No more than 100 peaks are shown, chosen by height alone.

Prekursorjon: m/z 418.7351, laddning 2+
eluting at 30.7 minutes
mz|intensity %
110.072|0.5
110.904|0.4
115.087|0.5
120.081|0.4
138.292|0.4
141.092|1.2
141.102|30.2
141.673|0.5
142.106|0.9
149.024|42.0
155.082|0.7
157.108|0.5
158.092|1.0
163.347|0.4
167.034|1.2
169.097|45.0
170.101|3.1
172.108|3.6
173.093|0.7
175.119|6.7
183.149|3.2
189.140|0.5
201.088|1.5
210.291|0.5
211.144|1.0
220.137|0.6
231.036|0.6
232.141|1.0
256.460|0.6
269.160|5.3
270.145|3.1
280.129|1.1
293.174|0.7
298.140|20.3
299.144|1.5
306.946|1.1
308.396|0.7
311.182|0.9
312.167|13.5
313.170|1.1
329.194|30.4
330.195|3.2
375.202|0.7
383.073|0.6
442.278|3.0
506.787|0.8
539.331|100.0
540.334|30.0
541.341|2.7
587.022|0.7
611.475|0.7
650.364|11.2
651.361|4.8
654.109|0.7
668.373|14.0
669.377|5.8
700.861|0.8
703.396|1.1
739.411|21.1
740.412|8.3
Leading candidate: PAEPIPGR 99%
PTMs: none; Theoretical neutral mass: 835.4552 Da; Explained intensity: 85%; Backbone bonds with an ion: 7 of 7; Stretches of unproven order: none
Peak identities:
mz,ion
141.102,a2
142.106,a2 isotope
155.082,internal PG
157.108,y1-H2O
158.092,y1-NH3
169.097,b2
170.101,b2 isotope
173.093,internal AE-CO
175.119,y1
183.149,internal PI-CO
201.088,internal AE
211.144,internal PI
232.141,y2
270.145,a3
280.129,b3-H2O
298.140,b3
299.144,b3 isotope
311.182,y3-H2O
312.167,y3-NH3
313.170,y3-NH3 isotope
329.194,y3
330.195,y3 isotope
442.278,y4
539.331,y5
540.334,y5 isotope
541.341,y5 2nd isotope
650.364,y6-H2O
651.361,y6-H2O isotope
668.373,y6
669.377,y6 isotope
739.411,y7
740.412,y7 isotope

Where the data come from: Species sampled: Homo sapiens. For these spectra the fragmentation method was HCD.